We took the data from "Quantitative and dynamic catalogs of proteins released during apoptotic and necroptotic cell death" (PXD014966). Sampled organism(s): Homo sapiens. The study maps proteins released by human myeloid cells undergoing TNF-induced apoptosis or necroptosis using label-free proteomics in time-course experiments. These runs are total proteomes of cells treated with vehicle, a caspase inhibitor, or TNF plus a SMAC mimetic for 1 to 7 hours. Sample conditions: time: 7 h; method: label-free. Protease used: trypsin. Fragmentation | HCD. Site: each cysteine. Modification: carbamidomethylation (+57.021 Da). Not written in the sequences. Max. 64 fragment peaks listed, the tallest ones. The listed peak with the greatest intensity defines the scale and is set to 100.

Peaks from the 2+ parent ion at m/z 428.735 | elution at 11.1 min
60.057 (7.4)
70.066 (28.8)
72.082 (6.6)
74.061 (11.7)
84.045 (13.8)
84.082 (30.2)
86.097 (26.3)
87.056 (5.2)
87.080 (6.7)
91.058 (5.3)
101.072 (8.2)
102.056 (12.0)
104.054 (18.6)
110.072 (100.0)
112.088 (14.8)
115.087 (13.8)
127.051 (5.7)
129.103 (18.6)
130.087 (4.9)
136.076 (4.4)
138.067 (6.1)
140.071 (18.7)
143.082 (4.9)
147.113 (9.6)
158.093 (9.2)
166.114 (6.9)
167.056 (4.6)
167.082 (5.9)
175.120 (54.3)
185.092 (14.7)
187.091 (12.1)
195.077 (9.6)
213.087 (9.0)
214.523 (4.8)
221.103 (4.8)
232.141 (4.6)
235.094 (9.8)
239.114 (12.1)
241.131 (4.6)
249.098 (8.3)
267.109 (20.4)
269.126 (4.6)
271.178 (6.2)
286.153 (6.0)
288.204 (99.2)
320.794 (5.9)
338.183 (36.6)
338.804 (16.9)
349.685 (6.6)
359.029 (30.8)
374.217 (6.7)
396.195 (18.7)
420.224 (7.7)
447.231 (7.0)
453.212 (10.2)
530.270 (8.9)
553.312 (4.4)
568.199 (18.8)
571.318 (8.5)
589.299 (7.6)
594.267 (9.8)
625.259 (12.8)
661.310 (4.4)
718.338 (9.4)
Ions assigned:
y1 175.120
y5 571.318
b2 286.153
b5 553.312
y1-NH3 158.093
b2-NH3 269.126
parent-NH3++ 420.224
imm(P) 70.066
imm(V) 72.082
imm(E-H2O) 84.045
imm(E) 102.056
imm(R-NH3) 112.088
Ranking: {"REPAVER": "very likely"}
Calculated mass: 855.4563 Da | Explained intensity: 18% | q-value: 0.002 | Source protein: Condensin complex subunit 3 (NCAPG, Q9BPX3) | Protein positions: 61-67 | Protein's organism: Homo sapiens | Stretches of unproven order: R1-E2, P3-V5